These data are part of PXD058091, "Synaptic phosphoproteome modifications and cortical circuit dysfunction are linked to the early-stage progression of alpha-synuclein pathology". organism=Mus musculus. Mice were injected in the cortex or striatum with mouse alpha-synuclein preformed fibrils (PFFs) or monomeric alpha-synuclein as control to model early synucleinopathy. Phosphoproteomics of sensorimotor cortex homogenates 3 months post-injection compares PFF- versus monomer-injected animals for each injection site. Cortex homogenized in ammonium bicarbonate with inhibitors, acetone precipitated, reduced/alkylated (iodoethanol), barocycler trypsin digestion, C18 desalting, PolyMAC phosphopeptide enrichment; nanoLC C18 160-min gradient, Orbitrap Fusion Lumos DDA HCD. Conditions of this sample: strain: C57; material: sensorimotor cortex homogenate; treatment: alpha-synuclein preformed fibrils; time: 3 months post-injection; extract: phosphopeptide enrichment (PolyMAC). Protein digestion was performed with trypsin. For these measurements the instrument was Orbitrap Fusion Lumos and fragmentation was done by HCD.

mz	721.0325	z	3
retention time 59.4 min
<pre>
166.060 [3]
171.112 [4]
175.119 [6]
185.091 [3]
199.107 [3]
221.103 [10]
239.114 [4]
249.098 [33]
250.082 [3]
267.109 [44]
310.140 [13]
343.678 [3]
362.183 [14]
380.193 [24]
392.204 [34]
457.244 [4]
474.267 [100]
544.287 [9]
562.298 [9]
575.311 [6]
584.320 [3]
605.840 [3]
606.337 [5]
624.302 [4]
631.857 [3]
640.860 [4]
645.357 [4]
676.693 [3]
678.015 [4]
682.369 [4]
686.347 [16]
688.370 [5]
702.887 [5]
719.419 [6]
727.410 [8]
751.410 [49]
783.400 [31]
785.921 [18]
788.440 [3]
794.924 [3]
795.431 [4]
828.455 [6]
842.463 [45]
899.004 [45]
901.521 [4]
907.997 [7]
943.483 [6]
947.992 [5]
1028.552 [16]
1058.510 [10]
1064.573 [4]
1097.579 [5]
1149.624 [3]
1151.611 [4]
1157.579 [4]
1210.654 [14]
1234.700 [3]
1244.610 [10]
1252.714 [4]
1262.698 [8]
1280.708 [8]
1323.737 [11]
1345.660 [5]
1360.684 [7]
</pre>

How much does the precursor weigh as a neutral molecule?
2160.076 Da, calculated as (m/z − 1.00728) × 3.

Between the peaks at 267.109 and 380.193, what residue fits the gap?
gap=113.084; residue=leucine or isoleucine (L/I); residue mass=113.084

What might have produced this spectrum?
{"EHLLS[Phospho]PPRSPALPPDPTTR": "very strong, 99%"}

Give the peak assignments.
175.119 = y1+, 474.267 = y4+, 686.347 = y6+, 343.678 = y6++, 783.400 = y7+, 392.204 = y7++, 1064.573 = y10+, 1151.611 = y11+, 702.887 = y13++, 751.410 = y14++, 947.992 = y17++, 678.015 = y18+++, 267.109 = b2+, 380.193 = b3+, 457.244 = y4-NH3+, 645.357 = y12-H2O++, 785.921 = y15-H3PO4++, 842.463 = y16-H3PO4++, 899.004 = y17-H3PO4++, 249.098 = b2-H2O+, 362.183 = b3-H2O+, 562.298 = b5-H3PO4+, 584.320 = b11-H3PO4++, 624.302 = b11-H2O++, 1280.708 = b12-H3PO4+, 1360.684 = b12-H2O+, 640.860 = b12-H3PO4++, 795.431 = b15-H3PO4++, 239.114 = a2+, 688.370 = prec-H3PO4+++, 171.112 = int(PT-CO), 185.091 = int(SP), 199.107 = int(PT), 310.140 = int(PPD), 606.337 = int(PPRSPA)